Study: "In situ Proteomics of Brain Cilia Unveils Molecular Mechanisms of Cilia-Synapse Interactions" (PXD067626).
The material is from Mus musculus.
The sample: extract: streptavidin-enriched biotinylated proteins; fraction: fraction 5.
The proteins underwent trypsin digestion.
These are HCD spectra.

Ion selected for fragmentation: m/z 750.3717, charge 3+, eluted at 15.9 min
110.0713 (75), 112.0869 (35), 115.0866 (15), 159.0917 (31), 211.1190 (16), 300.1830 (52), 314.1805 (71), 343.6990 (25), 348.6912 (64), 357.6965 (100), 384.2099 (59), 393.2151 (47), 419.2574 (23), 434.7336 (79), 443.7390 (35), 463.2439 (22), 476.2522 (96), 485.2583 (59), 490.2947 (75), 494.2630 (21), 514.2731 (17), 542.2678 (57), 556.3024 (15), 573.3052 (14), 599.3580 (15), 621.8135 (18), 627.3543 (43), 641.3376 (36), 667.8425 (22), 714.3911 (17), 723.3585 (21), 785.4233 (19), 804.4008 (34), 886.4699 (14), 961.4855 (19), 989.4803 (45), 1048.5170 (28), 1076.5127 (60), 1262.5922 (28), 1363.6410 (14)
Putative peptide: (tmtpro)-NAHSATTWSGQYVGGAE(-h2o)AR, probability 65%
Ions assigned:
110.0713 75 immonium H
112.0869 35 immonium R-NH3
115.0866 15 ?
159.0917 31 immonium W
211.1190 16 ?
300.1830 52 ?
314.1805 71 b3²⁺
343.6990 25 ?
348.6912 64 b4-H2O²⁺
357.6965 100 b4²⁺
384.2099 59 b5-H2O²⁺
393.2151 47 b5²⁺
419.2574 23 b1
434.7336 79 b6-H2O²⁺
443.7390 35 b6²⁺
463.2439 22 ?
476.2522 96 ?
485.2583 59 b7-H2O²⁺
490.2947 75 b2
494.2630 21 b7²⁺
514.2731 17 ?
542.2678 57 y6
556.3024 15 ?
573.3052 14 ?
599.3580 15 a3
621.8135 18 b9-H2O²⁺
627.3543 43 b3
641.3376 36 y7
667.8425 22 ?
714.3911 17 b4
723.3585 21 b11²⁺
785.4233 19 b5
804.4008 34 y8
886.4699 14 b6
961.4855 19 ?
989.4803 45 y10
1048.5170 28 ?
1076.5127 60 y11
1262.5922 28 y12
1363.6410 14 y13